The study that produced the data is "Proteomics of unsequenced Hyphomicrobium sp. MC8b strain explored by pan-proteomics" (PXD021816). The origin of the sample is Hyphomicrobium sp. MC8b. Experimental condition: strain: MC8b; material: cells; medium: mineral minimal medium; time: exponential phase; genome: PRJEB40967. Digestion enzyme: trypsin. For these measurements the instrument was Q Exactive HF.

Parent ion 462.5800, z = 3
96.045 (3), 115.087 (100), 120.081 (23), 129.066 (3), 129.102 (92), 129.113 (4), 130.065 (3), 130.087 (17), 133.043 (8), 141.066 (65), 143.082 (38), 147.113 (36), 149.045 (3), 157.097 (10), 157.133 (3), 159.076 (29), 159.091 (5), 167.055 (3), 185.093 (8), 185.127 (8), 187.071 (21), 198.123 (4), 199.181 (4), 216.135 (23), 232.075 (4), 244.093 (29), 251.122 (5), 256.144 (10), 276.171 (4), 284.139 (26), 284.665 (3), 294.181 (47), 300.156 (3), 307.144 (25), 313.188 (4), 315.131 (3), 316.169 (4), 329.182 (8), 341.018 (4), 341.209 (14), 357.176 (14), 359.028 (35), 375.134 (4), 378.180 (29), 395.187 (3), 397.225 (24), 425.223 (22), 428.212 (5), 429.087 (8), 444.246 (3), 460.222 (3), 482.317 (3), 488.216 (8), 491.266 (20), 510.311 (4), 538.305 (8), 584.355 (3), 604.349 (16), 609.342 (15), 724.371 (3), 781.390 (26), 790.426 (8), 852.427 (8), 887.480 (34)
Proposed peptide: ADPSKPWLIAC[+57.0215]K (99%)
Calculated mass: 1384.7173 Da
Cleavages seen: 8 of 11
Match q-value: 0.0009
Neutral mass: 1384.718 Da
Residues the ladder does not order: A1-D2, P3-K5
What each peak is: 129.102 = y1-H2O, 130.087 = y1-NH3, 133.043 = immonium C(cam), 147.113 = y1, 159.076 = a2, 159.091 = immonium W, 187.071 = b2, 307.144 = y2, 313.188 = internal PSK, 378.180 = y3, 397.225 = internal PWL, 428.212 = internal DPSK, 444.246 = y7++, 491.266 = y4, 510.311 = internal PWLI, 604.349 = y5, 790.426 = y6, 887.480 = y7